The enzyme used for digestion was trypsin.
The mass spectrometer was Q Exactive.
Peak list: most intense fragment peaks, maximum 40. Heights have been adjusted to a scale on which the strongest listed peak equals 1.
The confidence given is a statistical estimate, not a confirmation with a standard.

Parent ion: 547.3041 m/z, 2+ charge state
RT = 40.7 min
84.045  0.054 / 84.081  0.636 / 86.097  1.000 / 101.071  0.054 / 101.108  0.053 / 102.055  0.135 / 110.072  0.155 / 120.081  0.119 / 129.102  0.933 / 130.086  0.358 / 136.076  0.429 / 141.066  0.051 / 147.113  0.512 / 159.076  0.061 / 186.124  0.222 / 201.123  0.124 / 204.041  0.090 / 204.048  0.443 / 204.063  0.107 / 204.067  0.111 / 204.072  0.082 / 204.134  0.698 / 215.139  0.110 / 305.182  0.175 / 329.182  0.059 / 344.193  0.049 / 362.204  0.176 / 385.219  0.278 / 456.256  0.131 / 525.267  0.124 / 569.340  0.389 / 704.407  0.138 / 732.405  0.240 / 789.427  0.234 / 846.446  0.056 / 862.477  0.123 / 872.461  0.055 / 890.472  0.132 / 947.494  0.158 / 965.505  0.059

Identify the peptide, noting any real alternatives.
1) RLDALYGTGK [near certain, 99%]

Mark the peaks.
84.081 -> immonium K-NH3, 86.097 -> immonium L/I, 101.108 -> immonium K, 129.102 -> y1-H2O, 130.086 -> y1-NH3, 136.076 -> immonium Y, 141.066 -> internal GT-H2O, 147.113 -> y1, 159.076 -> internal GT, 186.124 -> y2-H2O, 204.134 -> y2, 305.182 -> y3, 344.193 -> y4-H2O, 362.204 -> y4, 385.219 -> b3, 456.256 -> b4, 525.267 -> y5, 569.340 -> b5, 704.407 -> a6, 732.405 -> b6, 789.427 -> b7, 862.477 -> a8, 872.461 -> b8-H2O, 890.472 -> b8, 947.494 -> b9

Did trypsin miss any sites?
Missed cleavages: 1; C-terminal to R1.

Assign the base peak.
The signal at m/z 86.097 is annotated immonium L/I: the immonium ion of leucine or isoleucine.

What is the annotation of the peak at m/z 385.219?
m/z 385.219 is b3: the first 3 residues (RLD), charge 1+.